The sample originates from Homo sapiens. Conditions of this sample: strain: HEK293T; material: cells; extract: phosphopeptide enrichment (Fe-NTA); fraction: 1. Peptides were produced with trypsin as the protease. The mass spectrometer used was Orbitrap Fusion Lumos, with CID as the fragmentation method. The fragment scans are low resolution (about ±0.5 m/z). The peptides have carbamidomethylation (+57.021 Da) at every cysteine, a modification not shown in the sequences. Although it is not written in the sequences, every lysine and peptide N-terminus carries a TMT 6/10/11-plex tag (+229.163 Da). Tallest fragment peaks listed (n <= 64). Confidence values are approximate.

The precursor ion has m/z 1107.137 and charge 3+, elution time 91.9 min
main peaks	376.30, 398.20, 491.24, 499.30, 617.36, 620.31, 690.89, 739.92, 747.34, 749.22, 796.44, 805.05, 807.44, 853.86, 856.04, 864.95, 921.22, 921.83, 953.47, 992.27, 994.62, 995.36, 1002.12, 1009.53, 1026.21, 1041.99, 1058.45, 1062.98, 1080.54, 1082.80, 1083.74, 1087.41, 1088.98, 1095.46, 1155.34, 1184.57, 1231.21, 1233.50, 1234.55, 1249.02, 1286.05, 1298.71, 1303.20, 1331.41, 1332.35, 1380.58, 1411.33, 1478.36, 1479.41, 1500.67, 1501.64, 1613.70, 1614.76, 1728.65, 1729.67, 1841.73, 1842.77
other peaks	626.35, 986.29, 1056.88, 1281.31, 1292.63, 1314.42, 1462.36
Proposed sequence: PATPAEDDEDDDIDLFGS(ph)DNEEEDK - high
Molecular formula: C129[13C]8H206N29[15N]2O62P; Theoretical neutral mass: 3318.3866 Da; Matched intensity: 76%; Bonds covered: 15 of 24; Species: Homo sapiens; Measured neutral mass: 3318.389 Da
Fragment ions:
m/z 376.30: y1
m/z 398.20: b2
m/z 491.24: y2
m/z 499.30: b3
m/z 617.36: y9-98^2+
m/z 620.31: y3
m/z 690.89: y10-98^2+
m/z 739.92: y10^2+
m/z 747.34: y11-98^2+
m/z 749.22: y4
m/z 796.44: b6
m/z 805.05: y12-98^2+
m/z 807.44: b13^2+
m/z 853.86: y12^2+
m/z 856.04: b14-18^2+
m/z 864.95: b14^2+
m/z 921.22: b15^2+
m/z 992.27: y6
m/z 995.36: b16^2+
m/z 1026.21: b8
m/z 1058.45: b18-98^2+
m/z 1082.80: y16^2+
m/z 1155.34: b9 or b19-18^2+
m/z 1233.50: y9-98
m/z 1234.55: y9-98 isotope
m/z 1286.05: b21^2+
m/z 1314.42: y9-17
m/z 1331.41: y9
m/z 1332.35: y9 isotope
m/z 1380.58: y10-98
m/z 1411.33: y22^2+
m/z 1478.36: y10
m/z 1479.41: y10 isotope
m/z 1500.67: b12
m/z 1501.64: b12 isotope
m/z 1613.70: b13
m/z 1614.76: b13 isotope
m/z 1728.65: b14
m/z 1729.67: b14 isotope
m/z 1841.73: b15
m/z 1842.77: b15 isotope